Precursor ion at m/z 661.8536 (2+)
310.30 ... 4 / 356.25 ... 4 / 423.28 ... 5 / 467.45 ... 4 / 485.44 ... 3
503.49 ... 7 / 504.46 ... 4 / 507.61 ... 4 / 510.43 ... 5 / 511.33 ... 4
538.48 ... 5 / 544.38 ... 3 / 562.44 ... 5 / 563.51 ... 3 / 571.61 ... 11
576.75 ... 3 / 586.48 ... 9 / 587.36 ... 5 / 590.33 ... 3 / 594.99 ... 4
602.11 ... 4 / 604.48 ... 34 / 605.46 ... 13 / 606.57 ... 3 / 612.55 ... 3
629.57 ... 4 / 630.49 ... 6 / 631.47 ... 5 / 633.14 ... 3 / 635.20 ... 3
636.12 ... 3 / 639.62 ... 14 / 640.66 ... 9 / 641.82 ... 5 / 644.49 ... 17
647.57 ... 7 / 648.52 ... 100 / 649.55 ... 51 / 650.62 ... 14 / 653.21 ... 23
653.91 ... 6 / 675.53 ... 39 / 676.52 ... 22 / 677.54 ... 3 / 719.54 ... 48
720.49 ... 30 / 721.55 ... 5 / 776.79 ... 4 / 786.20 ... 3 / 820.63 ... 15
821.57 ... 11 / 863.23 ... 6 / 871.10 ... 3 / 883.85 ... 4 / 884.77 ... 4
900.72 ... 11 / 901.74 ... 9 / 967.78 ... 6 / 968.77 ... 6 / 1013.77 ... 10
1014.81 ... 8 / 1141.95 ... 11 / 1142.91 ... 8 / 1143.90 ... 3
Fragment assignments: 310.30 is y2, 423.28 is y3, 485.44 is b4-H2O, 503.49 is b4, 586.48 is b5-H2O, 587.36 is b5-H2O iso1, 604.48 is b5, 605.46 is b5 iso1, 630.49 is y6-H2O, 647.57 is a6, 648.52 is y6, 649.55 is y6 iso1, 653.21 is precursor-H2O++, 675.53 is b6, 676.52 is b6 iso1, 719.54 is y7, 720.49 is y7 iso1, 820.63 is y8, 900.72 is b9, 967.78 is y9, 1013.77 is b10, 1014.81 is b10 iso1, 1141.95 is b11, 1142.91 is b11 iso1
Likeliest peptide: ELLFTAPGALQY
Match probability: 0.99
Formula: C63H95N13O18
Calculated mass: 1321.6918 Da
Cleavage: one end was not made by the enzyme
Stretches of unproven order: E1-L3, P7-A9

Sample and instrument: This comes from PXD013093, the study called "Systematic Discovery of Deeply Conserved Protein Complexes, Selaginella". The specimen is from Selaginella moellendorffii. Sample conditions: run type: fraction series; material: green tissue; extract: native protein extract, size exclusion chromatography; fraction: SEC fraction 20. The digesting enzyme was trypsin. Acquisition was done on Orbitrap Fusion Lumos. MS2 resolution: low (0.5 m/z tolerance).